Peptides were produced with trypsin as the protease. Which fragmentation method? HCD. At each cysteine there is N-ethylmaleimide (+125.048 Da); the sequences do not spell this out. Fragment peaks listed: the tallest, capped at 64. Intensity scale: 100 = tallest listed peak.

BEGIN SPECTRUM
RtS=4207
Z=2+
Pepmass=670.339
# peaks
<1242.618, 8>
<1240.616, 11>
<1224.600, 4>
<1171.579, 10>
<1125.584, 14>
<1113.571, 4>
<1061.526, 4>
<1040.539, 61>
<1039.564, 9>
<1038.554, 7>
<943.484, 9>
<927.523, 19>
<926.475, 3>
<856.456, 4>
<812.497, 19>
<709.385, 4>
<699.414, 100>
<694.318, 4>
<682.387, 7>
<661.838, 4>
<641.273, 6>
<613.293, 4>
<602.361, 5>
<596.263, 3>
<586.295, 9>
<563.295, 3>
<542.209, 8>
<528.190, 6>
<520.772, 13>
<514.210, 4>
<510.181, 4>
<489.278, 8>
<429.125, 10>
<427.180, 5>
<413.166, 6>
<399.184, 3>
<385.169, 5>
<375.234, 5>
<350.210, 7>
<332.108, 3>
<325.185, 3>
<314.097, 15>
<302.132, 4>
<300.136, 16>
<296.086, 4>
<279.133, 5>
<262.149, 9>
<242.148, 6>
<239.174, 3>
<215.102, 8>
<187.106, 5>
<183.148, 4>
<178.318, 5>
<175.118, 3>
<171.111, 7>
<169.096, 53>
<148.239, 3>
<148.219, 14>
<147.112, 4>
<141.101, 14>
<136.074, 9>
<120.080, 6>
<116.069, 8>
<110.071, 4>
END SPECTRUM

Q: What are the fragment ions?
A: y1 (147.112); y7 (709.385); y8 (856.456); y9 (943.484); y10 (1040.539); y10 2+ (520.772); y11 (1171.579); y11 2+ (586.295); y12 (1242.618); b2 (169.096); b3 (300.136); y12-H2O (1224.600); y12-NH3 2+ (613.293); a2 (141.101); imm. F (120.080)

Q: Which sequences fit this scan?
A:
  PAMPSFSFGAVTK (almost certain, 99%)

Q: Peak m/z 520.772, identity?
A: It is y10 2+ at m/z 520.772: the last 10 residues (PSFSFGAVTK), charge 2+.

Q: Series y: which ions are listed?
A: y1, y7, y8, y9, y10, y11 and y12.